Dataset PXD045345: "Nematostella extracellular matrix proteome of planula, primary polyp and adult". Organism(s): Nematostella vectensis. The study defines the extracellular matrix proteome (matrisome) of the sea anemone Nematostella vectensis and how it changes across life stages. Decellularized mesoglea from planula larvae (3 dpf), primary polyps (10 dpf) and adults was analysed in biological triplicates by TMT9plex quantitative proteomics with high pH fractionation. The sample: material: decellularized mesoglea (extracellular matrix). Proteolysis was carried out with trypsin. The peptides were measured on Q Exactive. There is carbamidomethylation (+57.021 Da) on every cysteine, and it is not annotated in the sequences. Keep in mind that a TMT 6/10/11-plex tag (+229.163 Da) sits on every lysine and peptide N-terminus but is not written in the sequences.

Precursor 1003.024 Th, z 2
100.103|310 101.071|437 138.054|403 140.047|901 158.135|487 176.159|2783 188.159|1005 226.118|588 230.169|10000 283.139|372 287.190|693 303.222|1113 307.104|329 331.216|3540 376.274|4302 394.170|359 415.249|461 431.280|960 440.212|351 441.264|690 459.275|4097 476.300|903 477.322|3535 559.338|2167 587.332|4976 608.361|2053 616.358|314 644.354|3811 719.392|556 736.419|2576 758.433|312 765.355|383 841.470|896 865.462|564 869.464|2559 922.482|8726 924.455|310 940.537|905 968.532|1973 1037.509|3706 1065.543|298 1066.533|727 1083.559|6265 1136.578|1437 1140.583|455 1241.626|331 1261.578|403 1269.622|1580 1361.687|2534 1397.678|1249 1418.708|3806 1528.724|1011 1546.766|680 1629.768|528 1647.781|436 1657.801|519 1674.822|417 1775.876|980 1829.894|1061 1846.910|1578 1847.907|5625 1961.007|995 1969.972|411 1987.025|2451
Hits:
* TQQGPQVDGEQMTK (99%)
Monoisotopic mass: 2004.0352 Da; Share of listed intensity explained: 79%; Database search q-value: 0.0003; Protein match: Aldehyde dehydrogenase domain-containing protein (NEMVEDRAFT_v1g179476, A7RLS5); Organism: Nematostella vectensis; Measured neutral mass: 2004.033 Da; Residues whose order the peaks leave open: P5-Q6
Peak labels: Q immonium (101.071), internal-PQ (226.118), intact tag (230.169), internal-QGP (283.139), a1 (303.222), b1 (331.216), y1 (376.274), a2 (431.280), internal-PQVD (440.212), b2-H2O (441.264), b2 (459.275), y2 (477.322), a3 (559.338), b3 (587.332), y3 (608.361), a4 (616.358), b4 (644.354), y4-NH3 (719.392), y4 (736.419), a6 (841.470), y5 (865.462), b6 (869.464), y6 (922.482), a7 (940.537), b7 (968.532), y7 (1037.509), b8-H2O (1065.543), b8-NH3 (1066.533), b8 (1083.559), y8 (1136.578), b9 (1140.583), a10 (1241.626), b10 (1269.622), y10 (1361.687), b11 (1397.678), y11 (1418.708), b12 (1528.724), y12 (1546.766), b13 (1629.768), y13-NH3 (1657.801), y13 (1674.822)